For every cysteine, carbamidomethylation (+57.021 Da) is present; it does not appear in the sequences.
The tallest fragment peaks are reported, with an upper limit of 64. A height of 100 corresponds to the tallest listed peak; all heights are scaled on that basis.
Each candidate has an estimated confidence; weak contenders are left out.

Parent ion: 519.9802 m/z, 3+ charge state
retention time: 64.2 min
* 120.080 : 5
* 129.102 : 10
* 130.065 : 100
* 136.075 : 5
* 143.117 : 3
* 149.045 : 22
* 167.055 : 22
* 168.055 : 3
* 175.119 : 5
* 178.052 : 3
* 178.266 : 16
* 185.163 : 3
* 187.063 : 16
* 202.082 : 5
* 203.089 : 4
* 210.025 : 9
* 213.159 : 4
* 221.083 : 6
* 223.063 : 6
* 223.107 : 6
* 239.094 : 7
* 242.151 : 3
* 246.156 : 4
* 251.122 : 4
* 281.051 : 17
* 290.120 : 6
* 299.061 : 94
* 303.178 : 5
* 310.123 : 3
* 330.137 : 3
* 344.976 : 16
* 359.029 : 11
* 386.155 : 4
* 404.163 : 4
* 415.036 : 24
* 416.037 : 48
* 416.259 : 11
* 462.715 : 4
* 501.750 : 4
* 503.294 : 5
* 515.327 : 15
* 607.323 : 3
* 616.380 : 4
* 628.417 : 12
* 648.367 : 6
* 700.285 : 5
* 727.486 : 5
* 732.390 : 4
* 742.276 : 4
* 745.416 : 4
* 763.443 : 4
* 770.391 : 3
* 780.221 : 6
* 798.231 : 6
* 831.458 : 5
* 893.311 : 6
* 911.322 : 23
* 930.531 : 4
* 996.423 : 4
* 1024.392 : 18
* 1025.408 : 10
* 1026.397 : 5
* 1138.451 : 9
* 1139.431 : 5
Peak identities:
120.08,immonium F
175.12,y1
251.12,a2
303.18,y3
416.26,y4
515.33,y5
628.42,y6
727.49,y7
732.39,b6
831.46,b7
930.53,b8
Possible identities:
1. FMKPGK[Carbamyl]VVLVLAGR, long shot
2. [Carbamyl]-FMKPGKVVLVLAGR, long shot
The doubt is over which residue is modified.

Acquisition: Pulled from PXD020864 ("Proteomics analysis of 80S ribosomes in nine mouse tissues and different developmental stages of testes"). Organism of origin: Mus musculus. Experimental condition: material: kidney; time: adult; extract: 80S ribosome (monosome) proteins. The peptides result from digestion with trypsin. The spectra come from Orbitrap Fusion Lumos, and fragmentation was by HCD.